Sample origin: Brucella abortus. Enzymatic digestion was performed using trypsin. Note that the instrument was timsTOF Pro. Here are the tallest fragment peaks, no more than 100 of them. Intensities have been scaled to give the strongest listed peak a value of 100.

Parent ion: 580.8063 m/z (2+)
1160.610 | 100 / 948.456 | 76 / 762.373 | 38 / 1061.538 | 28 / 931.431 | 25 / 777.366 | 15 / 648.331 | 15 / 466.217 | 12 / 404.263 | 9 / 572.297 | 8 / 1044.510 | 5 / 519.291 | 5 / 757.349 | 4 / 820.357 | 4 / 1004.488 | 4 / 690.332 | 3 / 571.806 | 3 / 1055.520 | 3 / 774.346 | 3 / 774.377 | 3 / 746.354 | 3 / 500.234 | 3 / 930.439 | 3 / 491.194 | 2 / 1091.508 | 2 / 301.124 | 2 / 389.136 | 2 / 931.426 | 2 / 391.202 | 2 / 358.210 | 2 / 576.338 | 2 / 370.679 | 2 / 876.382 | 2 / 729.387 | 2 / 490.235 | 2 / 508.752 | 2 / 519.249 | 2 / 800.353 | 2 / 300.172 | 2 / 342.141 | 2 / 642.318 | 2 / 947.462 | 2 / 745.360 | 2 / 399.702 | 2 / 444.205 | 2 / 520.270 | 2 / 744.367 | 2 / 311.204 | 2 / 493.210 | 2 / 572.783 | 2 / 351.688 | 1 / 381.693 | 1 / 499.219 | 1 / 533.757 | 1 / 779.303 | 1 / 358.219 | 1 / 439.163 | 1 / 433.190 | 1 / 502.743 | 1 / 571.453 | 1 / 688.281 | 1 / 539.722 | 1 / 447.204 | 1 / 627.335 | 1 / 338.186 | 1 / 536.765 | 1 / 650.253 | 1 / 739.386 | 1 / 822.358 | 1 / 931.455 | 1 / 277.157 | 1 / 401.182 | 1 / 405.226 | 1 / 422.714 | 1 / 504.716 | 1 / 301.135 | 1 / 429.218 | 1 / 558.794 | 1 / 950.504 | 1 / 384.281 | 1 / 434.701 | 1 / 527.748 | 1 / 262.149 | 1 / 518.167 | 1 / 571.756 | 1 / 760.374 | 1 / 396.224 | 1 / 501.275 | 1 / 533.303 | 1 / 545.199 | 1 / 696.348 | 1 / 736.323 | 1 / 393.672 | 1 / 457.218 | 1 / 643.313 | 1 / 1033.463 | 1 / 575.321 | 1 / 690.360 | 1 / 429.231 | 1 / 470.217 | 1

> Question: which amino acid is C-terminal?
Lysine, symbol K.

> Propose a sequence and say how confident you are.
- VLWNEDTRK [very high, 99%]

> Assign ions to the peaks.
{"y3+": 404.263, "y4+": 519.291, "y5+": 648.331, "y6+": 762.373, "y6++": 381.693, "y7+": 948.456, "y8+": 1061.538, "b5+": 642.318, "b6+": 757.349, "y4-H2O+": 501.275, "y6-H2O+": 744.367, "y6-NH3+": 745.360, "y7-H2O+": 930.439, "y7-NH3+": 931.426, "y7-NH3++": 466.217, "y8-NH3+": 1044.510, "precursor-H2O++": 571.806, "precursor-NH3++": 572.297, "precursor+": 1160.610, "LW internal": 300.172, "WNED internal": 545.199}

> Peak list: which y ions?
y3, y4, y5, y6, y7 and y8.

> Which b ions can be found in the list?
b5 and b6.